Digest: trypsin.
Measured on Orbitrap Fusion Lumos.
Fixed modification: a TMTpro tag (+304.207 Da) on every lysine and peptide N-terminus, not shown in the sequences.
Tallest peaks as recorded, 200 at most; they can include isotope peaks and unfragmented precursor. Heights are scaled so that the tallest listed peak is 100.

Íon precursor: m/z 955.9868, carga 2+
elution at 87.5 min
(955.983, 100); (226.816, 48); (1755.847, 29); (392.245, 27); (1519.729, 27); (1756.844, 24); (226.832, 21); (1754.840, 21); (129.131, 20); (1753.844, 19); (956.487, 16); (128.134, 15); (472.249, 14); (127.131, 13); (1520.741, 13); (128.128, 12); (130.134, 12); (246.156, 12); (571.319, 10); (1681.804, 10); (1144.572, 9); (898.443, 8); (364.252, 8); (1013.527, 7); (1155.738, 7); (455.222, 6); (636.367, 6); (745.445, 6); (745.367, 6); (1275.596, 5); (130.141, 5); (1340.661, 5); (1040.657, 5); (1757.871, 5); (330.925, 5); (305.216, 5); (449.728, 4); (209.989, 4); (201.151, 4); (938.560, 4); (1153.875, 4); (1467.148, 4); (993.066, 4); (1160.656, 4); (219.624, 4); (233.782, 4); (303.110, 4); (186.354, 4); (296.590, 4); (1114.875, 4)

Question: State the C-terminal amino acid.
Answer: Arginine, written R.

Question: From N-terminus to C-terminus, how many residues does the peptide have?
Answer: The peptide has 14 residues.

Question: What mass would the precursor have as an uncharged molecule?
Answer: Computed: 1909.959 Da. Method: (m/z − 1.00728) × 2.

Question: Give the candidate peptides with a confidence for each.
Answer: SPFMMLAEEVPEAR
ID confidence: 99%

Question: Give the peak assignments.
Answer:
precursor++ 955.98
b1 392.25
y13 1519.73
reporter ion 129.13
precursor++ iso1 956.49
reporter ion 128.13
y4 472.25
reporter ion 127.13
y13 iso1 1520.74
reporter ion 128.13
reporter ion 130.13
y2 246.16
y5 571.32
y10 1144.57
b5 898.44
a1 364.25
y9 1013.53
y4-NH3 455.22
b3 636.37
y11 1275.60
reporter ion 130.14
b9 1340.66
intact tag 305.22

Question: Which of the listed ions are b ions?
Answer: b1, b3, b5 and b9.

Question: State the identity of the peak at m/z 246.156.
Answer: The signal at m/z 246.156 corresponds to y2, namely the last 2 residues (AR), charge 1+.

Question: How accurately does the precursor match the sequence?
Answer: The expected m/z is 955.9874, making the error -0.6 ppm.